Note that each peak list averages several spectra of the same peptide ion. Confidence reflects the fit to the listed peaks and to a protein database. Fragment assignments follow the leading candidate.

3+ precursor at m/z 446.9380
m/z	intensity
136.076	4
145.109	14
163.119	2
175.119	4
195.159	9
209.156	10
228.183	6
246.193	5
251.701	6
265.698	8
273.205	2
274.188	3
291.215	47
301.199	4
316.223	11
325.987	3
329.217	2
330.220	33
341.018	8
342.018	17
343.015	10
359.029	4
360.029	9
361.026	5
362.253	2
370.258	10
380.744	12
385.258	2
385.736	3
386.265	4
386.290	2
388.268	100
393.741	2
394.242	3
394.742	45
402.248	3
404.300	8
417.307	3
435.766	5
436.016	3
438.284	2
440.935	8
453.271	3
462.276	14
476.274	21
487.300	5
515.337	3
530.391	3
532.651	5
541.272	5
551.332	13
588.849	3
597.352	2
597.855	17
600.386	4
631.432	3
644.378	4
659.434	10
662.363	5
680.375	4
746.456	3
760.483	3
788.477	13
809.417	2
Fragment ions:
| m/z | ion |
|---|---|
| 136.076 | imm Y |
| 145.109 | whole tag |
| 209.156 | b1(2+) |
| 265.698 | b2(2+) |
| 273.205 | y1-H2O |
| 274.188 | y1-NH3 |
| 291.215 | y1 |
| 330.220 | b3(2+) |
| 370.258 | y2-H2O |
| 385.736 | b4-H2O(2+) |
| 388.268 | y2 |
| 394.742 | b4(2+) |
| 417.307 | b1 |
| 440.935 | p-H2O(3+) |
| 476.274 | b5(2+) |
| 530.391 | b2 |
| 551.332 | y3 |
| 631.432 | a3 |
| 659.434 | b3 |
| 662.363 | y4-H2O |
| 680.375 | y4 |
| 760.483 | a4 |
| 788.477 | b4 |
| 809.417 | y5 |
Rank 1: (itraq4)-K(itraq4)LEEYPK(itraq4)
Match probability: 0.99
Modified residues: an iTRAQ 4-plex tag on the N-terminus, an iTRAQ 4-plex tag on K1 and an iTRAQ 4-plex tag on K7 | Formula: C54[13C]9H103N12[15N]3O16 | Intensity explained: 62% | Backbone bonds with an ion: 6 of 6 | Order taken from the database: none

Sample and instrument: The sample is from Plasmodium falciparum. The fragments were produced by HCD.